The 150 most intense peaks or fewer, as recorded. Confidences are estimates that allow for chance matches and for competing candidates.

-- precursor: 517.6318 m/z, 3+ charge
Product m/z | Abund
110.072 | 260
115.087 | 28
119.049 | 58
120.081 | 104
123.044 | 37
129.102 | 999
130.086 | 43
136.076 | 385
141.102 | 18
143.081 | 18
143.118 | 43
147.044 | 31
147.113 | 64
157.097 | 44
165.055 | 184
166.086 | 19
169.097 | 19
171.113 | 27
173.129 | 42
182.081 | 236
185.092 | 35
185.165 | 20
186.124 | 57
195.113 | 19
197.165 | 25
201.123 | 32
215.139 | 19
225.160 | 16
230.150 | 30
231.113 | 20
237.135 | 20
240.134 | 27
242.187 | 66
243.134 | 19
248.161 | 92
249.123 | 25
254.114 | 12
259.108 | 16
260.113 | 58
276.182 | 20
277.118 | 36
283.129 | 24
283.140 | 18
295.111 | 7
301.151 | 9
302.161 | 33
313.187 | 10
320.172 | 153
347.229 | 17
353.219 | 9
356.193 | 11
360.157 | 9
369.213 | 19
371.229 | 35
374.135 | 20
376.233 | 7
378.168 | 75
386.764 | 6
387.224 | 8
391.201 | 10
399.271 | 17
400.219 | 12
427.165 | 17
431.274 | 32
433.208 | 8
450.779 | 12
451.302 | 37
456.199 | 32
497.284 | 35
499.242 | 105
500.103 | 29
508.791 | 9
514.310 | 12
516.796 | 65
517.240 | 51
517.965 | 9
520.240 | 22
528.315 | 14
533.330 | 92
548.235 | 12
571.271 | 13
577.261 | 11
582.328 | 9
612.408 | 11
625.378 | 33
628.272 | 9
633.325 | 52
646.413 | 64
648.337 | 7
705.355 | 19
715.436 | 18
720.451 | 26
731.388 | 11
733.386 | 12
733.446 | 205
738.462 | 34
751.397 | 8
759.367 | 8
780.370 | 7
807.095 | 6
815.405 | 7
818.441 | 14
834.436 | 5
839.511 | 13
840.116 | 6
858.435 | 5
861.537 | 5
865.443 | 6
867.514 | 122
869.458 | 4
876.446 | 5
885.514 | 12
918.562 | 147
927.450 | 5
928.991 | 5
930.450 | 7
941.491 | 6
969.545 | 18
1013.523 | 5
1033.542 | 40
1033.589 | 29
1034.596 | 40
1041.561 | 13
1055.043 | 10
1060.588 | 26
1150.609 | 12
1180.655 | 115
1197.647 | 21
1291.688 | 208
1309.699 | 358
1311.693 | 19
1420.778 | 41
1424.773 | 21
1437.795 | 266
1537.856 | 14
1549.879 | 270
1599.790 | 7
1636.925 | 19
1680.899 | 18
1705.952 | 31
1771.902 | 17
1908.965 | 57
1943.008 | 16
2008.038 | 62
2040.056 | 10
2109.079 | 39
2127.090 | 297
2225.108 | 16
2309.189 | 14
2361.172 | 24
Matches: {"LKEFDGKSLVSVTK": "very high"}
Formula: C70H119N17O22
Monoisotopic mass: 1549.8716 Da
Intensity explained: 42%
Bonds covered: 12 of 13
Matched peaks: 120.081 [F immonium]; 129.102 [y1-H2O]; 130.086 [y1-NH3]; 147.113 [y1]; 225.160 [b2-NH3]; 230.150 [y2-H2O]; 242.187 [b2]; 248.161 [y2]; 301.151 [internal DGK]; 347.229 [y3]; 353.219 [b3-H2O]; 371.229 [b3]; 387.224 [internal SLVS]; 431.274 [y8++]; 450.779 [y9-H2O++]; 520.240 [internal KEFD]; 533.330 [y5]; 633.325 [b5]; 646.413 [y6]; 715.436 [y7-H2O]; 733.446 [y7]; 818.441 [b7]; 861.537 [y8]; 918.562 [y9]; 1033.589 [y10]; 1180.655 [y11]; 1291.688 [y12-H2O]; 1309.699 [y12]; 1420.778 [y13-NH3]; 1437.795 [y13]

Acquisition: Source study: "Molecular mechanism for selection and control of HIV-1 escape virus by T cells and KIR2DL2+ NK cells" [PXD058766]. Species in the dataset: Homo sapiens and Human immunodeficiency virus 1. Conditions of this sample: strain: CD4.221-C*12:02; material: B lymphoblastoid cells; treatment: HIV-1 NL4-3 PolV472A infection; genotype: virus Pol V472A mutant; time: 3 days post infection; extract: HLA class I peptides (W6/32 immunoprecipitation); fraction: even fraction pool. The analysis was done without digesting the sample with a protease. The mass spectrometer used for acquisition was Q Exactive HF.